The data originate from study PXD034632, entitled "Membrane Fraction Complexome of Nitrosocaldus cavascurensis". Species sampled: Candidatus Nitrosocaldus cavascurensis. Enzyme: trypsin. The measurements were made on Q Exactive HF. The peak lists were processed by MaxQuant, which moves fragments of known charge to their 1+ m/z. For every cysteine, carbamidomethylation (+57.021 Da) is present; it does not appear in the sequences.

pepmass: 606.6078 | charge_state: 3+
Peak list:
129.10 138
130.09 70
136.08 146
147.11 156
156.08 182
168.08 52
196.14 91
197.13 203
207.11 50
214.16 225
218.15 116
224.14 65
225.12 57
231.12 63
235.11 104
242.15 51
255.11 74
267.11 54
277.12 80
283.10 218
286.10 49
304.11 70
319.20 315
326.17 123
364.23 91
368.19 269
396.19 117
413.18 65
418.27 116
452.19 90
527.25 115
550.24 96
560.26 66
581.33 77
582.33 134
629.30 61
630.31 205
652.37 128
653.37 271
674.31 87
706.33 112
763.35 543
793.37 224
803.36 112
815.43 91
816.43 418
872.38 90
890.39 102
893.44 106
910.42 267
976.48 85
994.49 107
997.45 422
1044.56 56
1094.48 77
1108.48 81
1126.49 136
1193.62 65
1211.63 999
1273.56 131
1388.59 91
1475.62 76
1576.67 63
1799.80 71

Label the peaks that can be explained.
y1: 156.08
y3: 413.18
y4: 550.24
y6: 706.33
y7: 763.35
y8: 910.42
y9: 997.45
y10: 1126.49
y11: 1273.56
y12: 1388.59
y13: 1475.62
y14: 1576.67
b2: 242.15
y2-NH3: 267.11
y10-H2O: 1108.48
b2-H2O: 224.14
b2-NH3: 225.12
b3-NH3: 326.17
b5-H2O: 527.25
b6-H2O: 674.31
b7-H2O: 803.36
b8-H2O: 890.39
b10-H2O: 1094.48
a2: 214.16
internal-TSD-H2O: 286.10
internal-TSD: 304.11
internal-GHEQ: 452.19

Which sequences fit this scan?
QLTSDFESFGVGHEQH
How sure: 0.99

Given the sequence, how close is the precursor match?
Calculated m/z: 606.6078; error: 0.0 ppm.

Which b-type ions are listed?
b2.

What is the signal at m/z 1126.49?
The ion y10 accounts for m/z 1126.49: the last 10 residues (ESFGVGHEQH), charge 1+.

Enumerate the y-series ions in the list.
y1, y3, y4, y6, y7, y8, y9, y10, y11, y12, y13 and y14.